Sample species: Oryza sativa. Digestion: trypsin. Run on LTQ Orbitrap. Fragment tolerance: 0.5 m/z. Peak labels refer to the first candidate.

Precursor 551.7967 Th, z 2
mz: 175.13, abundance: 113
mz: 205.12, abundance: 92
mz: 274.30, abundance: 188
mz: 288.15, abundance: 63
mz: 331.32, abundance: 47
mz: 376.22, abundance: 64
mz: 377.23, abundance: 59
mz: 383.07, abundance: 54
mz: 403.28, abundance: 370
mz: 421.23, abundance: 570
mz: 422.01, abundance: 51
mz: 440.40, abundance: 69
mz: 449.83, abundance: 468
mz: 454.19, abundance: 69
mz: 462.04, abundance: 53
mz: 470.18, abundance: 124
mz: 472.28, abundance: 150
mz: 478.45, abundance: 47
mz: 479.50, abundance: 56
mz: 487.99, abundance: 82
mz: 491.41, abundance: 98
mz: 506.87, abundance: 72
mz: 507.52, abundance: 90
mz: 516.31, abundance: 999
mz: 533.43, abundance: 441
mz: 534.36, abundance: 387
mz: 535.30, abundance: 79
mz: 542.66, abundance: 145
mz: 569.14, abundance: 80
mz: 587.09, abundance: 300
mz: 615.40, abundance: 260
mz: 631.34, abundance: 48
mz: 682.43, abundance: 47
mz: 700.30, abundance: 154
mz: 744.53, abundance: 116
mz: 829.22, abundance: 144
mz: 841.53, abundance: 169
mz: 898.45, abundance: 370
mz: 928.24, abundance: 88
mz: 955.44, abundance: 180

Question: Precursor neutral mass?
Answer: Mass (neutral) 1101.579 Da, computed as (m/z − 1.00728) × 2.

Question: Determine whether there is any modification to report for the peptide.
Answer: No, nothing to report.

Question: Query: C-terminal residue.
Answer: Arginine (R).

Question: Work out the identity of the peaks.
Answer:
y1	175.13
y2	274.30
y3	403.28
y4	516.31
y5	615.40
y6	744.53
y7	841.53
y7^2	421.23
y8	898.45
y8^2	449.83
y9	955.44
y9^2	478.45
b2	205.12
b5	487.99
b6	587.09
b7	700.30
b8	829.22
b9	928.24
b5-18	470.18
b6-18	569.14
b7-18	682.43
a4	331.32
precursor-18^2	542.66

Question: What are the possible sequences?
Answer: FGGPEVLEVR
Est. probability: 0.99

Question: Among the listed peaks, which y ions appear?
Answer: y1, y2, y3, y4, y5, y6, y7, y8 and y9.

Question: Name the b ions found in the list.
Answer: b2, b5, b6, b7, b8 and b9.